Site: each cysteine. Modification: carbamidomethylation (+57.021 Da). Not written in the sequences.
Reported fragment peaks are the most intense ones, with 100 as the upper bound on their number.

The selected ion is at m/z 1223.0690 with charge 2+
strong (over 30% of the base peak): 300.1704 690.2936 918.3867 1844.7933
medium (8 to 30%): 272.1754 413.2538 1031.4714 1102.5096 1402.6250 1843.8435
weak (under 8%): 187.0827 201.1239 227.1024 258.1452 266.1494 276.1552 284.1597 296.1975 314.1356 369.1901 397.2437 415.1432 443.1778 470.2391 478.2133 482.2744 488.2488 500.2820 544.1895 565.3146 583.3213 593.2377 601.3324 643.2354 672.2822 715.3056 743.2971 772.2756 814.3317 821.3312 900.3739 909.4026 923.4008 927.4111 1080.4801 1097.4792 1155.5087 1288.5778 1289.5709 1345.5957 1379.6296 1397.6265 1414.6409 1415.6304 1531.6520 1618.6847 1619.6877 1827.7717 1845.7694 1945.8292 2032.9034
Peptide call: LWLSTPESEGGWALPMPDSDEK
Posterior probability: 99%
Runners-up: none
PTMs: none | Precursor error: +1.2 ppm | Bonds covered: 17 of 21 | Protein: TauD/TfdA-like domain-containing protein (SMACR_02737, A0A8S9A6P8) | Taxon: Sordaria macrospora | Neutral mass: 2444.123 Da
Interpreted peaks: 918.3867 y8+ | 690.2936 y6+ | 300.1704 b2+ | 1844.7933 y17+ | 1031.4714 y9+ | 1102.5096 y10+ | 272.1754 a2+ | 1402.6250 y13+ | 413.2538 b3+ | 478.2133 y4+ | 821.3312 y7+ | 672.2822 y6-H2O+ | 1345.5957 y12+ | 2032.9034 y19+ | 900.3739 y8-H2O+ | 415.1432 int PDSD | 583.3213 b5-H2O+ | 1619.6877 y15+ iso1 | 276.1552 y2+ | 1945.8292 y18+ | 544.1895 int PDSDE | 643.2354 int PMPDSD | 1289.5709 y11+ iso1 | 443.1778 int PESE | 1618.6847 y15+ | 482.2744 b4-H2O+ | 227.1024 int PE | 1288.5778 y11+ | 258.1452 y2-H2O+ | 601.3324 b5+ | 1827.7717 y17-NH3+ | 500.2820 b4+ | 314.1356 int PES | 488.2488 int WLST | 1531.6520 y14+ | 1414.6409 b13+ | 593.2377 y5+ | 201.1239 int LS

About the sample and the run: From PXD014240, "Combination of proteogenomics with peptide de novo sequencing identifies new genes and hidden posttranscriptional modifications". This one is from Sordaria macrospora. Sample conditions: strain: R19027 (wild type); genotype: wild type; genome: PRJNA391581; material: mycelium; time: 7 days; medium: BMM liquid medium; method: trypsin digestion, pH 8. Digestion of the proteins employed trypsin.